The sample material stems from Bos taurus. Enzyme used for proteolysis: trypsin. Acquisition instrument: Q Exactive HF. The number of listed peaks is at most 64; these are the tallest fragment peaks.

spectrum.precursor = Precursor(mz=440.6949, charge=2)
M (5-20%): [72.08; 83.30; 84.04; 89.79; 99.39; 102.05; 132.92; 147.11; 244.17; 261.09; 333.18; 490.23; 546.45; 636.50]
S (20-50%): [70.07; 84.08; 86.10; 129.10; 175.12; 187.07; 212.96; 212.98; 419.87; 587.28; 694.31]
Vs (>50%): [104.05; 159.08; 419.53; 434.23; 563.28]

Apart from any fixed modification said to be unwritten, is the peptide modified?
No modifications to list.

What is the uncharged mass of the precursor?
879.375 Da [(m/z − 1.00728) × 2].

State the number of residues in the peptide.
8 residues.

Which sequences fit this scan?
- DAMETASR | confident, 98%

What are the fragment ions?
175.12 [y1], 434.23 [y4], 563.28 [y5], 694.31 [y6], 187.07 [b2], 159.08 [a2], 261.09 [int(ME)], 84.04 [E-H2O immonium], 102.05 [E immonium], 104.05 [M immonium]

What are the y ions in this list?
y1, y4, y5 and y6.

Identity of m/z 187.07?
The peak at m/z 187.07 belongs to b2, i.e. the first 2 residues (DA), charge 1+.

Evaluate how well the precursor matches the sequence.
-0.4 ppm, based on a calculated m/z of 440.6951.